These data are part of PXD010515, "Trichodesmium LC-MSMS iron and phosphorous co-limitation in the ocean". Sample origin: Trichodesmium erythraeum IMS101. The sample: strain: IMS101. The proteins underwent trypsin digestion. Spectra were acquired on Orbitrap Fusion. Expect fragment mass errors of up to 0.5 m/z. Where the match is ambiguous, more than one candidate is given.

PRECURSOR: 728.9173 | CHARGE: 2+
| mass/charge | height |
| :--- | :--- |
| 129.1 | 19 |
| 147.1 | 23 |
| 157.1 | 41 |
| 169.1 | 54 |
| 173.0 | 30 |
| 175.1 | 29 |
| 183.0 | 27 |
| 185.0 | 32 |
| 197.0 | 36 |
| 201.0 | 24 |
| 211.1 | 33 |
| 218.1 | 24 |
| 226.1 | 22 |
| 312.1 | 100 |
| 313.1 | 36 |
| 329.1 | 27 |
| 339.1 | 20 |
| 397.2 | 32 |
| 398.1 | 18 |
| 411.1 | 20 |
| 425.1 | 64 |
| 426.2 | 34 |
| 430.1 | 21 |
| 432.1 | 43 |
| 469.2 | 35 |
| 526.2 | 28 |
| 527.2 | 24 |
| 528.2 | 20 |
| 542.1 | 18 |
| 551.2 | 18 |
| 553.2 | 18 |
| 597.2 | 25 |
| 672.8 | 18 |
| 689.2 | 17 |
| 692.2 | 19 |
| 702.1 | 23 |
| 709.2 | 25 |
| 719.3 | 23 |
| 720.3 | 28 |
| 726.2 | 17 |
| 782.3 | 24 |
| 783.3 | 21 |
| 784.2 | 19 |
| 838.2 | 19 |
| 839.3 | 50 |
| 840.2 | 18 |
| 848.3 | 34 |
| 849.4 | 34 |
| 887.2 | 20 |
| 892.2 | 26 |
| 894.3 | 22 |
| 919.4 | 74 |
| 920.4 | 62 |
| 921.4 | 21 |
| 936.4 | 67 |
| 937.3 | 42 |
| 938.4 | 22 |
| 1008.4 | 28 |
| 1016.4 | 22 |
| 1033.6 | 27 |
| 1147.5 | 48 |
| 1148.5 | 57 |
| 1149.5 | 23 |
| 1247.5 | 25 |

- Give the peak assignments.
  129.1,y1-H2O
147.1,y1
183.0,a2
201.0,y2-NH3
211.1,b2
218.1,y2
397.2,a4
425.1,b4
432.1,y4
719.3,y7
848.3,y8
894.3,b9-H2O
919.4,y9
1147.5,y11

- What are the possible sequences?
  #1 LPVDIAESSLTLAK: 0.99